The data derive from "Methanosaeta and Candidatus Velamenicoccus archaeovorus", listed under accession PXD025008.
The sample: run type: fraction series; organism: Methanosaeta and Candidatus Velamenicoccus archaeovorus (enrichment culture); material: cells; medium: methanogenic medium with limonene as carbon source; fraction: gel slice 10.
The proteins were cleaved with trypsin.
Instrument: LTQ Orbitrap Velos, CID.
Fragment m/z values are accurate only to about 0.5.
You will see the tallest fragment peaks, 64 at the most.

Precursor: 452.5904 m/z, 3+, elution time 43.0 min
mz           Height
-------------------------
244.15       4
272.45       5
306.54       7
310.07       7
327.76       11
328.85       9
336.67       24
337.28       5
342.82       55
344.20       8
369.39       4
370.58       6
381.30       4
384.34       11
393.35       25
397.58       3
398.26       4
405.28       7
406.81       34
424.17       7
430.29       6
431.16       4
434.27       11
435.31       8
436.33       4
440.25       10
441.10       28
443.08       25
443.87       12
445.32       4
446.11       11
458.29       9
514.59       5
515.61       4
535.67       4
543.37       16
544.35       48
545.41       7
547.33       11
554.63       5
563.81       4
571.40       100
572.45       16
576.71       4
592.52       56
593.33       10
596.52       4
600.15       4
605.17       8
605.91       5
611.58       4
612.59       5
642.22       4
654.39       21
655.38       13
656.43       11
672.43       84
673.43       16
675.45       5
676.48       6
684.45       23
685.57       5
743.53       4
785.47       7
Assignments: 544.35 y4 | 672.43 y5 +Q | 336.67 y5 2+ | 785.47 y6 +I | 393.35 y6 2+ | 458.29 b4 | 571.40 b5 +I | 684.45 b6 +I | 342.82 b6 2+ | 406.81 b7 2+ +Q | 440.25 y3-NH3 or b4-H2O | 545.41 y4 13C | 572.45 b5 13C | 673.43 y5 13C | 685.57 b6 13C
Call: KTVEIIQSFYK
Assignment confidence: near certain
Modified residues: none | Chemical formula: C64H102N14O18 | Intensity explained: 52% | Bonds covered: 4 of 10 | Precursor neutral mass: 1354.749 Da